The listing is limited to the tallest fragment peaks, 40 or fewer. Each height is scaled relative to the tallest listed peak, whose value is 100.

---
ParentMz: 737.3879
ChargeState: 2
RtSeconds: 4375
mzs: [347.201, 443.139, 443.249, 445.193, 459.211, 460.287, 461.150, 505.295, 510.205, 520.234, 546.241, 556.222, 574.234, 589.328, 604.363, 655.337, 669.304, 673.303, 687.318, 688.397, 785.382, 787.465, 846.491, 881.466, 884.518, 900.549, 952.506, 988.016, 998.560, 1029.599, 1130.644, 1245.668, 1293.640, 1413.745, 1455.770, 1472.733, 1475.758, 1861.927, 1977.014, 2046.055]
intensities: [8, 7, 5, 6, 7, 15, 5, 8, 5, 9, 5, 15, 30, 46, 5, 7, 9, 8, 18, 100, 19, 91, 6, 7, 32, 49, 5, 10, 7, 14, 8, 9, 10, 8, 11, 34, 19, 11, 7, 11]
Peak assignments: 688.397 [y(6)], 787.465 [y(7)], 900.549 [y(8)], 589.328 [y(5)], 574.234 [b(5)], 687.318 [b(6)], 460.287 [y(4)], 556.222 [b(5)-H2O], 1029.599 [y(9)], 1245.668 [y(11)], 669.304 [b(6)-H2O], 1130.644 [y(10)], 347.201 [y(3)], 459.211 [internal-DTEL], 445.193 [b(4)], 546.241 [a(5)], 443.249 [internal-TELV], 461.150 [internal-DDTE]
Top hit: LDDTELVVEITAR (0.99)
Chemical formula: C63H108N16O24
Explained intensity: 64%
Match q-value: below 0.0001

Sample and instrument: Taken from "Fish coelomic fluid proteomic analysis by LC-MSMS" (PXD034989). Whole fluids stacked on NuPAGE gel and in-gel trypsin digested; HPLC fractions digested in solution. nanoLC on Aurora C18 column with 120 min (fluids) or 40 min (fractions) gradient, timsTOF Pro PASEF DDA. The peptides come from proteins digested with trypsin. Source instrument: timsTOF Pro.